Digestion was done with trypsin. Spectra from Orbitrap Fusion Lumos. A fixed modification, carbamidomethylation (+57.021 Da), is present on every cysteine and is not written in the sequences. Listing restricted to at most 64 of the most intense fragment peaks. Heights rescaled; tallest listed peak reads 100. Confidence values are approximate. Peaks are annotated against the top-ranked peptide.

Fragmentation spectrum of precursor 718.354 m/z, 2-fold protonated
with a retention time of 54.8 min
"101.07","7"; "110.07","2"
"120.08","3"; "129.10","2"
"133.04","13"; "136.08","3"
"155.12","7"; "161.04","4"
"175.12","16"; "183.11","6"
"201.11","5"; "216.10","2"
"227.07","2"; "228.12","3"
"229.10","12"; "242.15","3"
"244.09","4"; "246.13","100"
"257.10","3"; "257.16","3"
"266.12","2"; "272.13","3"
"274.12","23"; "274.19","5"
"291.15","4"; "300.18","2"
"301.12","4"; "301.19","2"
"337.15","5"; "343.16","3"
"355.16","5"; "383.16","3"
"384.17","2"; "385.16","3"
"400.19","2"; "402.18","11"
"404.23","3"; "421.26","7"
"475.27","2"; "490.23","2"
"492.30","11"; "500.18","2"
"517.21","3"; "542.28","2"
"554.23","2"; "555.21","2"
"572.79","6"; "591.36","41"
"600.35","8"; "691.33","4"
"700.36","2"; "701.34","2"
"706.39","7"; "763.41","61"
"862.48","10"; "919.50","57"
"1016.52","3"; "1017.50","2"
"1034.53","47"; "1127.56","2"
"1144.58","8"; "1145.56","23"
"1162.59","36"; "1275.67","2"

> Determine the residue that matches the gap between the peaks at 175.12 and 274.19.
They sit 99.07 apart, and that matches valine (V) (residue mass 99.07).

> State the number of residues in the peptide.
Number of residues: 13.

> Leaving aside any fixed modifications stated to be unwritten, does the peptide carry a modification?
None to report.

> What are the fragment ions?
immonium Q 101.07; immonium F 120.08; a1 133.04; y1 175.12; int. QD-CO 216.10; int. LQ 242.15; int. QD 244.09; a2 246.13; y2-NH3 257.16; int. DGV 272.13; b2 274.12; y2 274.19; int. QDG 301.12; int. GDVA 343.16; b3-H2O 384.17; b3-NH3 385.16; int. QDGV 400.19; b3 402.18; y3-NH3 404.23; y3 421.26; y4-NH3 475.27; y4 492.30; b4-NH3 500.18; b4 517.21; y11-H2O^2 572.79; y5 591.36; y6 706.39; y7 763.41; y8 862.48; y9 919.50; y10-H2O 1016.52; y10-NH3 1017.50; y10 1034.53; y11-H2O 1144.58; y11-NH3 1145.56; y11 1162.59; y12 1275.67

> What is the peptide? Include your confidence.
CLQDGVGDVAFVR (prob. 0.99)

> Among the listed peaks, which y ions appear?
y1, y2, y3, y4, y5, y6, y7, y8, y9, y10, y11 and y12.